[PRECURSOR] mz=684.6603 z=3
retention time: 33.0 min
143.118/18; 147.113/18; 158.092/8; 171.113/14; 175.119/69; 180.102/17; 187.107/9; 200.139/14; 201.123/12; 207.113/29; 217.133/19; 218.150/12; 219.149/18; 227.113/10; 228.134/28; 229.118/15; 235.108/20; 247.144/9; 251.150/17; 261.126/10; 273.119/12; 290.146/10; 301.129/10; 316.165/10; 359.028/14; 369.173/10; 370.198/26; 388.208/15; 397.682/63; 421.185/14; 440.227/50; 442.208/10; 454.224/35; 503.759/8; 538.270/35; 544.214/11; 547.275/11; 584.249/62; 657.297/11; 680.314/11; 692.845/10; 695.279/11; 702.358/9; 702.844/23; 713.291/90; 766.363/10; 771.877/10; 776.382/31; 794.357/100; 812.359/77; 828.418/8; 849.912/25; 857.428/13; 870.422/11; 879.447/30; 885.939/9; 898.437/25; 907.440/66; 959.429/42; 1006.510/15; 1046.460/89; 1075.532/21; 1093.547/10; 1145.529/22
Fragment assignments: internal-GI-CO = 143.118, y1-NH3 = 158.092, internal-GI = 171.113, y1 = 175.119, internal-VS = 187.107, internal-VE-CO = 201.123, internal-SF-CO = 207.113, internal-FV-CO = 219.149, internal-GGI = 228.134, internal-VE = 229.118, internal-SF = 235.108, internal-FV = 247.144, b2 = 251.150, y2-NH3 = 273.119, y2 = 290.146, internal-HY = 301.129, b6++ = 369.173, b3-H2O = 370.198, b3 = 388.208, b7++ = 397.682, y3 = 421.185, b8++ = 454.224, b9++ = 503.759, b10-H2O++ = 538.270, b10++ = 547.275, y4 = 584.249, b5 = 680.314, y5-H2O = 695.279, y5 = 713.291, a7 = 766.363, b7 = 794.357, y6 = 812.359, a8 = 879.447, b8 = 907.440, y7 = 959.429, b9 = 1006.510, y8 = 1046.460, b10-H2O = 1075.532, b10 = 1093.547, y9 = 1145.529
Sequence: HLHYEGGIVSFVEYMDR (prob. 0.99)
Chemical formula: C93H134N24O27S
Calculated monoisotopic mass: 2050.9571 Da
Precursor mass error: +1.0 ppm
Backbone bonds with an ion: 14 of 16
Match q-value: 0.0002
From protein: DNA gyrase subunit B (gyrB, A3DHZ9)
Order not fixed by the main ion series: H1-L2, Y4-E5

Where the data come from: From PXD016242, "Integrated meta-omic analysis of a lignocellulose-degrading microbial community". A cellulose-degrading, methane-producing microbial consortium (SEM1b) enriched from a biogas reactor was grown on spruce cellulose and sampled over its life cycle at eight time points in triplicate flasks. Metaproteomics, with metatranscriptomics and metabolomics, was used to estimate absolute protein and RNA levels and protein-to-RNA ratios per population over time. Conditions of this sample: organism: SEM1b microbial consortium (Ruminiclostridium thermocellum, Coprothermobacter proteolyticus, Methanothermobacter thermautotrophicus and others); material: cells from culture; medium: spruce cellulose medium; time: 13 h. Proteins were cut into peptides with trypsin. Fragmentation: HCD; instrument: Q Exactive.